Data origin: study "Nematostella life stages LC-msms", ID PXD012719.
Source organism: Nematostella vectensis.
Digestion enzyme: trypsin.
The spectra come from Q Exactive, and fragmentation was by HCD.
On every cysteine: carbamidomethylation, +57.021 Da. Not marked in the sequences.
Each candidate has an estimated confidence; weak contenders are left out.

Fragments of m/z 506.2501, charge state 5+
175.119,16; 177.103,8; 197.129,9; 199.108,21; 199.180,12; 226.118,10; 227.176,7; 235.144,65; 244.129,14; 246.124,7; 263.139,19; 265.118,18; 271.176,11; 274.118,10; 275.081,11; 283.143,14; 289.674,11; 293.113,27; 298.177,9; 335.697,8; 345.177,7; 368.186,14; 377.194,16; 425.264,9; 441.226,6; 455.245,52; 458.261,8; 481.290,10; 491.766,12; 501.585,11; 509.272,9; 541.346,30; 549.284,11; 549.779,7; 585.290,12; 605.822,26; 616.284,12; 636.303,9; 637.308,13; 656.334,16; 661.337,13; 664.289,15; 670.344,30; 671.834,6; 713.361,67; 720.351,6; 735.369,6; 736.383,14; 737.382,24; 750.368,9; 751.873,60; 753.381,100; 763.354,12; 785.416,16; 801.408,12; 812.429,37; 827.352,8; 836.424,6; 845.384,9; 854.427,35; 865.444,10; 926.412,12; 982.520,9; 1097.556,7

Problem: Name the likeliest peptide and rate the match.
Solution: VKNCGGFYVYELDKTPACHLR
Assignment confidence: 0.99
Other candidates: none in contention

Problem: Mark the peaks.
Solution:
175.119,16 y1; 177.103,8 none; 197.129,9 none; 199.108,21 none; 199.180,12 none; 226.118,10 none; 227.176,7 none; 235.144,65 internal YV-CO; 244.129,14 internal DK; 246.124,7 none; 263.139,19 internal YV; 265.118,18 internal YE-CO; 271.176,11 y2-NH3; 274.118,10 none; 275.081,11 internal NC; 283.143,14 none; 289.674,11 none; 293.113,27 internal YE; 298.177,9 none; 335.697,8 none; 345.177,7 internal DKT; 368.186,14 none; 377.194,16 y6++; 425.264,9 y3; 441.226,6 none; 455.245,52 none; 458.261,8 internal LDKT; 481.290,10 none; 491.766,12 y8++; 501.585,11 y12+++; 509.272,9 none; 541.346,30 none; 549.284,11 y9++; 549.779,7 none; 585.290,12 y4; 605.822,26 y10++; 616.284,12 b6; 636.303,9 none; 637.308,13 none; 656.334,16 y5; 661.337,13 y11-H2O++; 664.289,15 none; 670.344,30 y11++; 671.834,6 none; 713.361,67 none; 720.351,6 none; 735.369,6 none; 736.383,14 none; 737.382,24 none; 750.368,9 none; 751.873,60 y12++; 753.381,100 y6; 763.354,12 b7; 785.416,16 none; 801.408,12 y13++; 812.429,37 none; 827.352,8 none; 836.424,6 y7-H2O; 845.384,9 none; 854.427,35 y7; 865.444,10 none; 926.412,12 b8; 982.520,9 y8; 1097.556,7 y9
Likely also present: TPVGFFQSK (2+), giving 199.108: b2, 298.177: b3, 509.272: y4, 713.361: y6, 812.429: y7